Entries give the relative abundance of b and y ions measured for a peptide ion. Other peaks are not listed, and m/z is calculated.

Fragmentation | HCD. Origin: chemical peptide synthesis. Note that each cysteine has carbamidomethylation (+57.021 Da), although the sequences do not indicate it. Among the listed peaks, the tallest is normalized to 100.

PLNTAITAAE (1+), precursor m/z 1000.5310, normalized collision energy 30
[
	peak(211.1441, 13) "b2+"
	peak(219.0975, 3) "y2+"
	peak(325.1870, 70) "b3+"
	peak(426.2347, 42) "b4+"
	peak(497.2718, 100) "b5+"
	peak(610.3559, 41) "b6+"
	peak(711.4036, 15) "b7+"
	peak(782.4407, 13) "b8+"
	peak(853.4778, 7) "b9+"
]

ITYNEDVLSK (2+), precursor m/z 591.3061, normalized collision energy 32
[
	peak(147.1128, 7) "y1+"
	peak(215.1390, 53) "b2+"
	peak(234.1448, 24) "y2+"
	peak(347.2289, 24) "y3+"
	peak(446.2973, 16) "y4+"
	peak(484.2402, 10) "y8++"
	peak(492.2453, 1) "b4+"
	peak(534.7640, 4) "y9++"
	peak(561.3243, 16) "y5+"
	peak(690.3668, 22) "y6+"
	peak(736.3148, 1) "b6+"
	peak(804.4098, 57) "y7+"
	peak(835.3832, 2) "b7+"
	peak(967.4731, 100) "y8+"
	peak(1068.5208, 54) "y9+"
]

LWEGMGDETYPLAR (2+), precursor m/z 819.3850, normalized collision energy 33
[
	peak(175.1190, 28) "y1+"
	peak(246.1561, 9) "y2+"
	peak(300.1707, 72) "b2+"
	peak(359.2401, 3) "y3+"
	peak(429.2133, 7) "b3+"
	peak(456.2929, 72) "y4+"
	peak(486.2347, 9) "b4+"
	peak(617.2752, 4) "b5+"
	peak(619.3562, 23) "y5+"
	peak(674.2966, 22) "b6+"
	peak(720.4039, 32) "y6+"
	peak(849.4465, 46) "y7+"
	peak(964.4734, 20) "y8+"
	peak(1021.4949, 91) "y9+"
	peak(1152.5354, 23) "y10+"
	peak(1209.5569, 100) "y11+"
	peak(1338.5995, 93) "y12+"
	peak(1524.6787, 3) "y13+"
]

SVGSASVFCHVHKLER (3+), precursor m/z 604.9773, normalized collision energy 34
[
	peak(175.1190, 18) "y1+"
	peak(187.1077, 36) "b2+"
	peak(244.1292, 9) "b3+"
	peak(304.1616, 5) "y2+"
	peak(331.1612, 2) "b4+"
	peak(341.7034, 1) "y5++"
	peak(402.1983, 3) "b5+"
	peak(417.2456, 11) "y3+"
	peak(459.7670, 6) "y7++"
	peak(539.7823, 15) "y8++"
	peak(545.3406, 13) "y4+"
	peak(613.3166, 34) "y9++"
	peak(662.8508, 15) "y10++"
	peak(682.3995, 37) "y5+"
	peak(706.3668, 31) "y11++"
	peak(741.8854, 21) "y12++"
	peak(781.4679, 18) "y6+"
	peak(785.4014, 11) "y13++"
	peak(813.9121, 100) "y14++"
	peak(863.4463, 1) "y15++"
	peak(918.5268, 19) "y7+"
	peak(1078.5575, 15) "y8+"
	peak(1225.6259, 20) "y9+"
	peak(1324.6943, 3) "y10+"
	peak(1411.7263, 2) "y11+"
]

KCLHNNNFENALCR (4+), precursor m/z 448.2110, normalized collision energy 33
[
	peak(175.1190, 29) "y1+"
	peak(224.6205, 4) "y3++"
	peak(260.1390, 2) "y4++"
	peak(289.1329, 2) "b2+"
	peak(327.1630, 3) "b5++"
	peak(335.1496, 81) "y2+"
	peak(384.1845, 12) "b6++"
	peak(402.2169, 1) "b3+"
	peak(441.2060, 56) "b7++"
	peak(448.2337, 100) "y3+"
	peak(501.2370, 13) "y12+++"
	peak(514.7402, 25) "b8++"
	peak(519.2708, 19) "y4+"
	peak(539.2759, 6) "b4+"
	peak(579.2615, 11) "b9++"
	peak(633.3137, 17) "y5+"
	peak(636.2830, 6) "b10++"
	peak(653.3188, 2) "b5+"
	peak(671.8015, 1) "b11++"
	peak(762.3563, 2) "y6+"
	peak(767.3617, 1) "b6+"
	peak(881.4047, 4) "b7+"
]

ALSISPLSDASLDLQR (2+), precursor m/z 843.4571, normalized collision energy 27
[
	peak(175.1190, 4) "y1+"
	peak(185.1284, 13) "b2+"
	peak(272.1605, 27) "b3+"
	peak(303.1775, 4) "y2+"
	peak(385.2445, 5) "b4+"
	peak(416.2616, 9) "y3+"
	peak(472.2766, 17) "b5+"
	peak(531.2885, 8) "y4+"
	peak(569.3293, 2) "b6+"
	peak(607.8224, 50) "y11++"
	peak(644.3726, 5) "y5+"
	peak(651.3384, 31) "y12++"
	peak(682.4134, 2) "b7+"
	peak(707.8804, 1) "y13++"
	peak(731.4046, 10) "y6+"
	peak(751.3965, 3) "y14++"
	peak(802.4418, 11) "y7+"
	peak(917.4687, 12) "y8+"
	peak(1004.5007, 22) "y9+"
	peak(1117.5848, 7) "y10+"
	peak(1214.6376, 100) "y11+"
	peak(1301.6696, 53) "y12+"
	peak(1414.7537, 3) "y13+"
	peak(1501.7856, 5) "y14+"
]

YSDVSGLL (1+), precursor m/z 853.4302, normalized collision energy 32
[
	peak(245.1860, 7) "y2+"
	peak(251.1026, 19) "b2+"
	peak(366.1296, 100) "b3+"
	peak(389.2395, 5) "y4+"
	peak(465.1980, 10) "b4+"
	peak(552.2300, 7) "b5+"
	peak(609.2515, 16) "b6+"
	peak(722.3356, 10) "b7+"
]

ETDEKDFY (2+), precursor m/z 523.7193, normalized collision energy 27
[
	peak(182.0812, 100) "y1+"
	peak(231.0975, 7) "b2+"
	peak(329.1496, 6) "y2+"
	peak(408.6742, 3) "y6++"
	peak(459.1980, 5) "y7++"
	peak(572.2715, 20) "y4+"
	peak(718.2890, 5) "b6+"
	peak(816.3410, 31) "y6+"
	peak(865.3574, 10) "b7+"
	peak(917.3887, 5) "y7+"
]

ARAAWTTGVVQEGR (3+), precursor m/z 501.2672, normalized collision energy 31
[
	peak(175.1190, 9) "y1+"
	peak(232.1404, 24) "y2+"
	peak(245.1244, 4) "y4++"
	peak(278.6532, 2) "b5++"
	peak(294.6586, 14) "y5++"
	peak(361.1830, 31) "y3+"
	peak(370.2197, 10) "b4+"
	peak(457.7458, 2) "b9++"
	peak(489.2416, 86) "y4+"
	peak(556.2991, 20) "b5+"
	peak(588.3100, 100) "y5+"
	peak(602.3094, 5) "y11++"
	peak(657.3467, 14) "b6+"
	peak(687.3784, 18) "y6+"
	peak(744.3999, 44) "y7+"
	peak(758.3944, 10) "b7+"
	peak(815.4158, 45) "b8+"
	peak(845.4476, 15) "y8+"
	peak(914.4843, 22) "b9+"
	peak(1013.5527, 2) "b10+"
]

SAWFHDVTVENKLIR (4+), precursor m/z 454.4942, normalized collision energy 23
[
	peak(159.0764, 15) "b2+"
	peak(175.1190, 1) "y1+"
	peak(322.2161, 5) "y5++"
	peak(401.2871, 3) "y3+"
	peak(441.9175, 10) "y11+++"
	peak(486.7955, 3) "y8++"
	peak(490.9403, 18) "y12+++"
	peak(536.3297, 2) "y9++"
	peak(547.6192, 16) "b14+++"
	peak(552.9667, 100) "y13+++"
	peak(576.6458, 20) "y14+++"
	peak(593.8431, 6) "y10++"
	peak(643.4250, 2) "y5+"
	peak(662.3726, 14) "y11++"
	peak(735.9068, 5) "y12++"
]

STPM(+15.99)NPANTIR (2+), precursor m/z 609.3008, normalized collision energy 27
[
	peak(175.1190, 2) "y1+"
	peak(189.0870, 2) "b2+"
	peak(466.7346, 1) "y8++"
	peak(503.2936, 2) "y4+"
	peak(515.2609, 100) "y9++"
	peak(565.7848, 1) "y10++"
	peak(671.3835, 14) "y6+"
	peak(785.4265, 12) "y7+"
	peak(932.4619, 4) "y8+"
	peak(1029.5146, 5) "y9+"
]

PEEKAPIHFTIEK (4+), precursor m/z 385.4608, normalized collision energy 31
[
	peak(147.1128, 100) "y1+"
	peak(227.1026, 85) "b2+"
	peak(242.6237, 6) "b4++"
	peak(276.1554, 54) "y2+"
	peak(278.1423, 60) "b5++"
	peak(301.4959, 4) "b8+++"
	peak(319.1814, 7) "y5++"
	peak(326.6687, 12) "b6++"
	peak(328.8553, 33) "y8+++"
	peak(356.1452, 61) "b3+"
	peak(383.2107, 12) "b7++"
	peak(384.2012, 4) "b10+++"
	peak(387.7109, 73) "y6++"
	peak(389.2395, 36) "y3+"
	peak(438.2468, 20) "y11+++"
	peak(444.2529, 23) "y7++"
	peak(451.7402, 47) "b8++"
	peak(481.2610, 11) "y12+++"
	peak(484.2402, 27) "b4+"
	peak(490.2871, 67) "y4+"
	peak(492.7793, 63) "y8++"
	peak(525.2744, 17) "b9++"
	peak(528.2979, 12) "y9++"
	peak(555.2773, 15) "b5+"
	peak(575.7982, 27) "b10++"
	peak(632.3402, 5) "b11++"
	peak(637.3555, 58) "y5+"
	peak(765.4141, 8) "b7+"
	peak(774.4145, 54) "y6+"
	peak(887.4985, 10) "y7+"
]